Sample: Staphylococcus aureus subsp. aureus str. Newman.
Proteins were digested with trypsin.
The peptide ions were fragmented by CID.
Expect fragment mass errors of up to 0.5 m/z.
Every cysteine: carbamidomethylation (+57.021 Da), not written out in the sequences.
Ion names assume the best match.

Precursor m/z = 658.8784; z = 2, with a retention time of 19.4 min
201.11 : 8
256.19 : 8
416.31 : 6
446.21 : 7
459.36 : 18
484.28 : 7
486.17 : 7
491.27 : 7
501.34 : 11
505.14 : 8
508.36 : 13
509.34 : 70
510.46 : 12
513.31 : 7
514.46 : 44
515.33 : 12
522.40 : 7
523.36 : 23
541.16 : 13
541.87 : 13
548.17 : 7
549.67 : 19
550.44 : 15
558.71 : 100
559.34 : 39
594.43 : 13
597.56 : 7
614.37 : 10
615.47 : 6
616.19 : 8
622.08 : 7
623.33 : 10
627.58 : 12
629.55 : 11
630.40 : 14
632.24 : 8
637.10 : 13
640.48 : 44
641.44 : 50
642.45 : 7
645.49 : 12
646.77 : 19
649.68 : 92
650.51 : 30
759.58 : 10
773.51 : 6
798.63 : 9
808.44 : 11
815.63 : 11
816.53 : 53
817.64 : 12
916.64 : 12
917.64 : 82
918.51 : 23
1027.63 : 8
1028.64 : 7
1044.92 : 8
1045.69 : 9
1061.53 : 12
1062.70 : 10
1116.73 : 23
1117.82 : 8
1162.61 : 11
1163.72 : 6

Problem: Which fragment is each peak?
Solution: 256.19: y2 | 509.34: y5 | 645.49: y6 | 759.58: y7 | 816.53: y8 | 917.64: y9 | 459.36: y9++ | 1045.69: y10 | 523.36: y10++ | 1116.73: y11 | 558.71: y11++ | 201.11: b2 | 501.34: b5 | 808.44: b8 | 1061.53: b11 | 1162.61: b12 | 491.27: y5-H2O | 1027.63: y10-H2O | 514.46: y10-H2O++ | 484.28: b5-NH3 | 649.68: prec-H2O++ | 510.46: y5 isotope | 817.64: y8 isotope | 918.51: y9 isotope | 1062.70: b11 isotope | 1117.82: y11 isotope | 1163.72: b12 isotope

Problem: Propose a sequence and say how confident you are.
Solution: SIAQTGNK[+8.0142]PGVTK[+8.0142] [confident, 99%]

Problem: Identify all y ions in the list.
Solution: y2, y5, y6, y7, y8, y9, y10 and y11.